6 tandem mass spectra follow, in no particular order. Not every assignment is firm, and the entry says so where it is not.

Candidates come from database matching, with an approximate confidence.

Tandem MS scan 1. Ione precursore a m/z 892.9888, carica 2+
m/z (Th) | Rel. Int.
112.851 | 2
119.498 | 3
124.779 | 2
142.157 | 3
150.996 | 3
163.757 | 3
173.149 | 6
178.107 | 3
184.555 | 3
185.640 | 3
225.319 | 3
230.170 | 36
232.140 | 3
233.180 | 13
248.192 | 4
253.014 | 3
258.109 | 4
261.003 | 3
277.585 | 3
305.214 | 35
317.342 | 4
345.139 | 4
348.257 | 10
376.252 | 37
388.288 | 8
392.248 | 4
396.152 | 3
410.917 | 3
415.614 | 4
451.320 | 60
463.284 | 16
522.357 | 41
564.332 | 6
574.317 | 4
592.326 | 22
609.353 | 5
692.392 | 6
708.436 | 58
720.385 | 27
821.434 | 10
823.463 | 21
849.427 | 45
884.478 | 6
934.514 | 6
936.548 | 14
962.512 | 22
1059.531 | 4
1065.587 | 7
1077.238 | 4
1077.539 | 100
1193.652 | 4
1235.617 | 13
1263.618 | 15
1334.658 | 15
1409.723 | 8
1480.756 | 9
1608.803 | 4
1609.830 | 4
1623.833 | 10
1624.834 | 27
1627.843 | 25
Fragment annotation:
y1 +K(tmtpro) 451.32
y2 +A 522.36
y3 +W 708.44
y4 +D 823.46
y5 +L 936.55
y6 +E 1065.59
y7 +Q 1193.65
y9 +SE 1409.72
b1 +(tmtpro)-A 376.25
b2 +S 463.28
b3 +E 592.33
b4 +Q 720.39
b5 +E 849.43
b6 +L 962.51
b7 +D 1077.54
b8 +W 1263.62
b9 +A 1334.66
b3-H2O 574.32
b7-H2O 1059.53
a1 348.26
a3 564.33
a4 692.39
a5 821.43
a6 934.51
a8 1235.62
p-NH3(2+) 884.48
int EQ 258.11
int SEQ 345.14
intact tag 305.21
Match: (tmtpro)-ASEQELDWAK(tmtpro) 99%
Cleavages seen: 9 of 9
Neutral mass: 1783.963 Da

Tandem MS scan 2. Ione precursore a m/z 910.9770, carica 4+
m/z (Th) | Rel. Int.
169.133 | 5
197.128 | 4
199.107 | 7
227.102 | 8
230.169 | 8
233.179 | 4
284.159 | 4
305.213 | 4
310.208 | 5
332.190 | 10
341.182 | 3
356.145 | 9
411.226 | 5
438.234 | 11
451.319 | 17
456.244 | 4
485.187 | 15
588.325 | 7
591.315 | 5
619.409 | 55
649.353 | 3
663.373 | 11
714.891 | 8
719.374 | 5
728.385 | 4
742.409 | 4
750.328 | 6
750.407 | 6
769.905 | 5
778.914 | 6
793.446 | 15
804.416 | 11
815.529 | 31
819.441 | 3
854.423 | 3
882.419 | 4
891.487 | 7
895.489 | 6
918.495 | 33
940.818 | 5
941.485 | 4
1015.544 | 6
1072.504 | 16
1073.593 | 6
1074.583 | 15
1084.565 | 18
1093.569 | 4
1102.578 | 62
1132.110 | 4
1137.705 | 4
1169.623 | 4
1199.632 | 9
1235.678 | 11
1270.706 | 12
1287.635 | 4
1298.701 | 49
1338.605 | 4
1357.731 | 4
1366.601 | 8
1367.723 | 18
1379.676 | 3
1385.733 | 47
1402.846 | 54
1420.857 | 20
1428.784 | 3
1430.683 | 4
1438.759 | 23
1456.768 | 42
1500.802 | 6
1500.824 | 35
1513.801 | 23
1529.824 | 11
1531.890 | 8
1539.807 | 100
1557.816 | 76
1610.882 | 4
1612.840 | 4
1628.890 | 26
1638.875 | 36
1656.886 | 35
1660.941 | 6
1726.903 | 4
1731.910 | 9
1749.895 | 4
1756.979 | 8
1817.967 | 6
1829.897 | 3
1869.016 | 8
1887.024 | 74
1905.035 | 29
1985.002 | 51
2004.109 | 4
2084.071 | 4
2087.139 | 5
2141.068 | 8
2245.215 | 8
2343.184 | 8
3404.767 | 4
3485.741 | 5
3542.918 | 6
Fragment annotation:
y1 +K(tmtpro) 451.32
y3 +PA 619.41
y3(2+) 310.21
y5 +PV 815.53
y8 +PRS(ph) 1235.68
y11 +PPA 1500.82
y15 1985.00
y16 +V 2084.07
y19 +SAT 2343.18
y24(3+) 940.82
b3 +(tmtpro)-RSD 663.37
b3(2+) 332.19
b4 +S 750.41
b5(2+) +A 411.23
b6 +P 918.50
b7 +P 1015.54
b8 +S 1102.58
b9 +P 1199.63
b10 +V 1298.70
b11 +S 1385.73
b12 +A 1456.77
b13 +T 1557.82
b14 +V 1656.89
b18 2141.07
y8-H3PO4 1137.71
y11-H3PO4 1402.85
y11-NH3(2+) 742.41
y12-H3PO4 1531.89
y12-NH3 1612.84
y13-H3PO4 1660.94
y14-H3PO4(2+) 895.49
y15-H3PO4 1887.02
y17-H3PO4 2087.14
y19-H3PO4 2245.22
b5-NH3 804.42
b8-H2O 1084.57
b9-H2O(2+) 591.32
b11-H2O 1367.72
b12-H2O 1438.76
b13-H2O 1539.81
b14-H2O 1638.88
a8 1074.58
a10 1270.71
a11 1357.73
a12 1428.78
a13 1529.82
a14 1628.89
int PV-CO 169.13
int PV 197.13
int PE-CO 199.11
int PE 227.10
int SPV 284.16
int PEE 356.15
int PVSAT 456.24
int PEEE 485.19
intact tag 305.21
Match: (tmtpro)-RSDSAPPSPVSATVPEEEPPAPRS(ph)PVPAK(tmtpro) 98%
Cleavages seen: 17 of 28
Neutral mass: 3639.879 Da

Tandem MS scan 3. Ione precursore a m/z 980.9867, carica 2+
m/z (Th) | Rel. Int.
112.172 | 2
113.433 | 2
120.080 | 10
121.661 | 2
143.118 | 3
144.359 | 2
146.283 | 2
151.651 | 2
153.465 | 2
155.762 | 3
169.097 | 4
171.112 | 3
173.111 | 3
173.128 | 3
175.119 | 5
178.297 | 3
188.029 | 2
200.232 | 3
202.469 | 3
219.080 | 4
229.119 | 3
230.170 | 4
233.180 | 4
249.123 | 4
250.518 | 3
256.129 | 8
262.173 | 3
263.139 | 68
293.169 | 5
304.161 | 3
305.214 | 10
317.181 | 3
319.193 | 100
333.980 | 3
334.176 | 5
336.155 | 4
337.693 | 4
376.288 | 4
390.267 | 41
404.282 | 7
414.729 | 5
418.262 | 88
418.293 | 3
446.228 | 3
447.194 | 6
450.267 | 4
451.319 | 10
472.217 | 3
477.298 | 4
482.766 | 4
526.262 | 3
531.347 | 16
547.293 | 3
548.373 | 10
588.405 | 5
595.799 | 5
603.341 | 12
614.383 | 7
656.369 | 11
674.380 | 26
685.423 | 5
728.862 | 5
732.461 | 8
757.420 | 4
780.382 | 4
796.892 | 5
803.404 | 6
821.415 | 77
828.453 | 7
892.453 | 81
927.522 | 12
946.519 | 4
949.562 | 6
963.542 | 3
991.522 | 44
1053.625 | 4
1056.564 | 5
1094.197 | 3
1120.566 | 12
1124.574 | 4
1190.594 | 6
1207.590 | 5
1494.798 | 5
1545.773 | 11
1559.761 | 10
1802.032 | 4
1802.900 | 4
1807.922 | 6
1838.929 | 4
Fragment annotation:
y2 +PF 263.14
y3 +A 334.18
b3 +(tmtpro)-NPS 603.34
b4 +A 674.38
b5 +M(ox) 821.42
b6 +A 892.45
b7 +V 991.52
b8 +E 1120.57
b9 +S 1207.59
b4-H2O 656.37
b5-CH4SO 757.42
b5-H2O 803.40
b6-CH4SO 828.45
b7-CH4SO 927.52
b8-CH4SO 1056.56
int PSA 256.13
int SFT 336.16
int M(ox)AVE 447.19
Imm-F 120.08
intact tag 305.21
Match: (tmtpro)-NPSAM(ox)AVESFTATAPF 99%
Cleavages seen: 9 of 15
Neutral mass: 1959.959 Da

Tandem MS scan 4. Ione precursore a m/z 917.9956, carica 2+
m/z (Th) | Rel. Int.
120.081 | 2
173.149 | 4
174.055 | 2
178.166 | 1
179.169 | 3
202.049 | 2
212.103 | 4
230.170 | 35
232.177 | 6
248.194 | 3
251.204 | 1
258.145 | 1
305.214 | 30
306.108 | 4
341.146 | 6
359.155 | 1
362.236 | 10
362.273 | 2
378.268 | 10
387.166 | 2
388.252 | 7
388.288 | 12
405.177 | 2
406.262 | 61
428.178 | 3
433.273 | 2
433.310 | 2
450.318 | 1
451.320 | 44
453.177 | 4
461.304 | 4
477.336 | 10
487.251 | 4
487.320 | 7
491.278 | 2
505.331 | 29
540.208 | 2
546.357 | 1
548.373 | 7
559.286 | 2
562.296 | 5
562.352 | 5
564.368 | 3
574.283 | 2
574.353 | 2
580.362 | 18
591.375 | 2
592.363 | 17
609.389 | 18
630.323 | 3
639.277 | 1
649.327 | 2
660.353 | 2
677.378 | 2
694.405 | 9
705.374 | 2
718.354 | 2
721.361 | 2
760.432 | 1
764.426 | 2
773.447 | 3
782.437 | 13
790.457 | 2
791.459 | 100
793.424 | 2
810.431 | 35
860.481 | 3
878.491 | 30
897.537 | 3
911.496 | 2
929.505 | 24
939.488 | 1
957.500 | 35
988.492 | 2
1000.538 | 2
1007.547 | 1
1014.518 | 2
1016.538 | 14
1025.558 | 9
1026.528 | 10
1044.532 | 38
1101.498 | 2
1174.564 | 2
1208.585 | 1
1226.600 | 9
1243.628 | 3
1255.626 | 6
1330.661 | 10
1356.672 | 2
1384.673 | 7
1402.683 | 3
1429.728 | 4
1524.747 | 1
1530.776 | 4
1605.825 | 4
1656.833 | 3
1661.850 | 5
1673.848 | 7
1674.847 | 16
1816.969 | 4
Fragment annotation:
y1 +K(tmtpro) 451.32
y2 +E 580.36
y3 +N 694.41
y4 +P 791.46
y5 +S 878.49
y6 +F 1025.56
y7 +W(diox) 1243.63
y8 +S 1330.66
y9 +V 1429.73
b1 +(tmtpro)-T 406.26
b2 +V 505.33
b3 +S 592.36
b4 +W(diox) 810.43
b5 +F 957.50
b6 +S 1044.53
b8 +PN 1255.63
b9 +E 1384.67
y1-H2O 433.31
y2-H2O 562.35
y3-NH3 677.38
y4-H2O 773.45
y5-H2O 860.48
y6-H2O 1007.55
y7-NH3 1226.60
b2-H2O 487.32
b3-H2O 574.35
b5-H2O 939.49
b6-H2O 1026.53
a1 378.27
a2 477.34
a3 564.37
a4 782.44
a5 929.51
a6 1016.54
a9 1356.67
int PN 212.10
int SW(diox) 306.11
int PNE 341.15
int VSW(diox)-H2O 387.17
int VSW(diox) 405.18
int SPNE 428.18
int SW(diox)F 453.18
int SW(diox)FS 540.21
Imm-F 120.08
intact tag 305.21
Match: (tmtpro)-TVSW(diox)FSPNEK(tmtpro) 90%
Cleavages seen: 9 of 9
Neutral mass: 1833.977 Da

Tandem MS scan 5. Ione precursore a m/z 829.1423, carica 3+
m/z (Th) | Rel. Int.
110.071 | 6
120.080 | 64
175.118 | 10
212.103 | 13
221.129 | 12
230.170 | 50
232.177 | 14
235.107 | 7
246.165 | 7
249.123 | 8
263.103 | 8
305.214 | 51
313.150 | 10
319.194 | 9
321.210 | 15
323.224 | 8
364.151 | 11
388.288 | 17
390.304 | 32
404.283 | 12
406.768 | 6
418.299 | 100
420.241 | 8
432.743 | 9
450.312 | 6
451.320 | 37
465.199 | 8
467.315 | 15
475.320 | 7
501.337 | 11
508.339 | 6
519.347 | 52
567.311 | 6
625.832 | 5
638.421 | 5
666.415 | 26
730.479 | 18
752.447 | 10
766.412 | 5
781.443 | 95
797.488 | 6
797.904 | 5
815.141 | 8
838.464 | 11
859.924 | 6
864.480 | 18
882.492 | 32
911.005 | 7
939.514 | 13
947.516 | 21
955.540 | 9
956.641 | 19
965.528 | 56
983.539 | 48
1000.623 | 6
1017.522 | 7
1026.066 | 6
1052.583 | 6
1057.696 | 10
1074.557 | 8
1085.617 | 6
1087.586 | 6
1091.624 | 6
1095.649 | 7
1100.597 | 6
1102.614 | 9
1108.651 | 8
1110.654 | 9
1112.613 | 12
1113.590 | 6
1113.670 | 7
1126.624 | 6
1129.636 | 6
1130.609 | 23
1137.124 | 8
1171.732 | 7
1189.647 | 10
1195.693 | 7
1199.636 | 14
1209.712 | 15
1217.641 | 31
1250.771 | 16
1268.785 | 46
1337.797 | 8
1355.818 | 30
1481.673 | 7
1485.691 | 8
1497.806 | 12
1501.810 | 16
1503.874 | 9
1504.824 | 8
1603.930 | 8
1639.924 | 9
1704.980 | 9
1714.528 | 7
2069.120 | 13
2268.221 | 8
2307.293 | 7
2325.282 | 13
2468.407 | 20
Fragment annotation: nothing assigned
Match: unassigned
Neutral mass: 2484.405 Da

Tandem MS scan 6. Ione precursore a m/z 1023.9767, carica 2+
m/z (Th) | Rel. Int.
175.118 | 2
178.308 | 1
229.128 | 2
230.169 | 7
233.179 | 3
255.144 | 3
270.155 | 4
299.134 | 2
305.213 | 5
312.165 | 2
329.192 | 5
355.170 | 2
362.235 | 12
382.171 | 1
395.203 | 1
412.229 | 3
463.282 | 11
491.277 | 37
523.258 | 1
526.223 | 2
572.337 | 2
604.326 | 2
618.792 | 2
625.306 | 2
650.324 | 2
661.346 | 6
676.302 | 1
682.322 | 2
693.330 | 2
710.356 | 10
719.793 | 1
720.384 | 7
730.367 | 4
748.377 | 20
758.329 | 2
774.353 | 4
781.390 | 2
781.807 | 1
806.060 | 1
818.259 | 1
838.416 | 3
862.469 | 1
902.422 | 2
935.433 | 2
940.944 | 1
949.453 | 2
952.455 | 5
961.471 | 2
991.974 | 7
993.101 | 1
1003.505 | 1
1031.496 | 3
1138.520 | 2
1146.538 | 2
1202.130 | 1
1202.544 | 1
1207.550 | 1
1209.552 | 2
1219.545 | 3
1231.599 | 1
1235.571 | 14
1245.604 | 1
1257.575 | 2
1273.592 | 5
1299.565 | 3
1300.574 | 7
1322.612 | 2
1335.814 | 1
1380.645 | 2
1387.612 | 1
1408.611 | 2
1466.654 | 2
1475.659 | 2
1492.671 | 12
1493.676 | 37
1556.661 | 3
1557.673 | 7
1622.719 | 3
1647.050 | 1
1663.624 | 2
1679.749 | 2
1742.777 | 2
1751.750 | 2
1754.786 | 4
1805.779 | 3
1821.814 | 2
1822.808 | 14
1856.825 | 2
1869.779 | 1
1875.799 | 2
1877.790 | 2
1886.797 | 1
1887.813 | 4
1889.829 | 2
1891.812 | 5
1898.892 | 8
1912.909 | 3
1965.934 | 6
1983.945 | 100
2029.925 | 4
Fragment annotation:
y1 +R 175.12
y3 +GP 329.19
y7 774.35
y9 +GA 902.42
y13 1299.57
y16 +P(ox)GS 1556.66
b1 +(tmtpro)-G 362.24
b2 +E 491.28
b3 +P(ox) 604.33
b4 +G 661.35
b5 +S 748.38
b8 +PGE 1031.50
b10 +NG 1202.54
b11 +A 1273.59
y2-NH3 255.14
y3-NH3 312.17
y4-CH4SO 412.23
y7-CH4SO 710.36
y8-CH4SO 781.39
y9-CH4SO 838.42
y10-CH4SO 952.46
y12-CH4SO 1138.52
y13-CH4SO 1235.57
y14-CH4SO 1322.61
y16-CH4SO 1492.67
b5-H2O 730.37
a2 463.28
a5 720.38
a11 1245.60
p-CH4SO(2+) 991.97
int P(ox)GQ 299.13
int PGENGA 526.22
intact tag 305.21
Match: (tmtpro)-GEP(ox)GSPGENGAP(ox)GQM(ox)GPR 75%
Neutral mass: 2045.939 Da

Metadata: The sample was obtained from Mus musculus. Digestion: trypsin. Measurements were performed with Orbitrap Fusion Lumos as the instrument.